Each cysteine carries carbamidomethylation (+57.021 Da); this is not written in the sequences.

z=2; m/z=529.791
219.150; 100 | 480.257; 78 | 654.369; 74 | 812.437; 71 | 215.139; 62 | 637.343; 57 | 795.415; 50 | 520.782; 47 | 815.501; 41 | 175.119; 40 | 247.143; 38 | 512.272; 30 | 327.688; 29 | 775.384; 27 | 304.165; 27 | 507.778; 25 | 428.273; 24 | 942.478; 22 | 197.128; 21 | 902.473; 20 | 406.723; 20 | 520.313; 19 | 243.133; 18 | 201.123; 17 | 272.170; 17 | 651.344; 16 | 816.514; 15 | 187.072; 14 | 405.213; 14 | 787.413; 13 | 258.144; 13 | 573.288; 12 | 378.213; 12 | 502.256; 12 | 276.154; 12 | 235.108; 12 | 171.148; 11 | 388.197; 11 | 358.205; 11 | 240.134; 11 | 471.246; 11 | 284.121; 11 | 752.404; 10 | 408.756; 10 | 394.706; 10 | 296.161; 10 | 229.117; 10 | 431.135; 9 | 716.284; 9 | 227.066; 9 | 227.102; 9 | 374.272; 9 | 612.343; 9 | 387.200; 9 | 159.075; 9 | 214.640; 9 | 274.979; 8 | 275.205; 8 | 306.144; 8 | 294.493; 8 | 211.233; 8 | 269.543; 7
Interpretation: VFGTPERPR
Chance of being right: 0.99
Elemental formula: C47H75N15O13; Theoretical neutral mass: 1057.5669 Da; Matched intensity: 56%; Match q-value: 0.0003; Taxon: Aquifex aeolicus; Order not fixed by the main ion series: P5-E6
Fragment ions: internal-GT 159.075; y1 175.119; a2 219.150; internal-PE 227.102; b2 247.143; y2 272.170; b3 304.165; internal-FGT 306.144; y5++ 327.688; y6++ 378.213; b4-H2O 387.200; b4 405.213; y7++ 406.723; y3 428.273; y8++ 480.257; p-H2O++ 520.782; y5-NH3 637.343; y5 654.369; b7 787.413; y7-NH3 795.415; y7 812.437; y8-NH3 942.478

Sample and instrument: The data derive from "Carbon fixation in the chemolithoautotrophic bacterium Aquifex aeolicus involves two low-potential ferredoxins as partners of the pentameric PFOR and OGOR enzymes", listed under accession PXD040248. The analysed material came from Aquifex aeolicus. Protein digestion was performed with trypsin. Instrument = Q Exactive; fragmentation = HCD.